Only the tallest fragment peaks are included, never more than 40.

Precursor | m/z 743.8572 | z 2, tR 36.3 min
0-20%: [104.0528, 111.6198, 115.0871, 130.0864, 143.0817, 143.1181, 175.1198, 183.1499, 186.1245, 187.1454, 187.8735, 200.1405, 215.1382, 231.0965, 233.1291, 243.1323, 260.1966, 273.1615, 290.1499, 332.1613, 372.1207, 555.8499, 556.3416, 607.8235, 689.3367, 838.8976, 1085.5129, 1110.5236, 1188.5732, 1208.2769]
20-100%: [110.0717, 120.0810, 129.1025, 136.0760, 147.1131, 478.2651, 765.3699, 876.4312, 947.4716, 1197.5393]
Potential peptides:
- AAFSYAGLEEATEK (0.90)
Molecular formula: C66H99N15O24
Calculated mass: 1485.6987 Da
Error: +0.7 ppm
Explained intensity: 55%
Backbone bonds with an ion: 6 of 13
Taxon: Anaerostipes caccae
Interpreted peaks: [(147.11, "y1"), (876.43, "y8"), (947.47, "y9"), (143.08, "b2"), (290.15, "b3"), (1110.52, "b11"), (129.10, "y1-H2O"), (130.09, "y1-NH3"), (115.09, "a2"), (215.14, "LE-CO internal"), (231.10, "TE internal"), (243.13, "LE internal"), (120.08, "F immonium"), (136.08, "Y immonium")]

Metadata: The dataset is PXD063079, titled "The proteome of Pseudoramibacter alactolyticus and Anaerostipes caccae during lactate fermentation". Species listed for the study: Anaerostipes caccae and Pseudoramibacter alactolyticus. Sample details: material: cells; time: mid-exponential phase. Digested with trypsin. The instrument in this experiment was Q Exactive; ions were fragmented by HCD.